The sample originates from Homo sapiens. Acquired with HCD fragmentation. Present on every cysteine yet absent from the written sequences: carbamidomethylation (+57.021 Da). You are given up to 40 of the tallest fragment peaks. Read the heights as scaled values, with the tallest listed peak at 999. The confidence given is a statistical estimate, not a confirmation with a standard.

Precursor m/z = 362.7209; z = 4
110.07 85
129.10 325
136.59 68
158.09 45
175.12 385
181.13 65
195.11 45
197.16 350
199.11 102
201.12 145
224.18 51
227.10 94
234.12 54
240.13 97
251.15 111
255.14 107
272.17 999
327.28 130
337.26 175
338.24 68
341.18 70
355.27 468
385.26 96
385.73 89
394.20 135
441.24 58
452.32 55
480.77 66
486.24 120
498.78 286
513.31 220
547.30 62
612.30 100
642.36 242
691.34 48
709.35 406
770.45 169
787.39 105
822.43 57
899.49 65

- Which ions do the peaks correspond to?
  y(1) at 175.12; y(2) at 272.17; y(2)^2+ at 136.59; y(3) at 385.26; y(5) at 513.31; y(6) at 642.36; y(7) at 770.45; y(7)^2+ at 385.73; y(8) at 899.49; y(9)^2+ at 498.78; y(10)^2+ at 547.30; b(3) at 355.27; b(4) at 452.32; y(1)-17 at 158.09; y(2)-17 at 255.14; y(8)-18^2+ at 441.24; b(2)-18 at 224.18; b(3)-18 at 337.26; b(3)-17 at 338.24; a(3) at 327.28; int PP at 195.11; int PE-28 at 199.11; int PE at 227.10; int PEKEGA at 612.30

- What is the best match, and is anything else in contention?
  1. KILPPEKEGALPR (99%)

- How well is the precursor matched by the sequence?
  m/z calculated: 362.7212. Resulting error: -0.9 ppm.

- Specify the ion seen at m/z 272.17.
  The ion y(2) accounts for m/z 272.17: the last 2 residues (PR), charge 1+.

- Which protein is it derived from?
  Plasma membrane calcium-transporting ATPase 3 (ATP2B3, Q16720), residues 525 to 537 (shared; other genes: 1).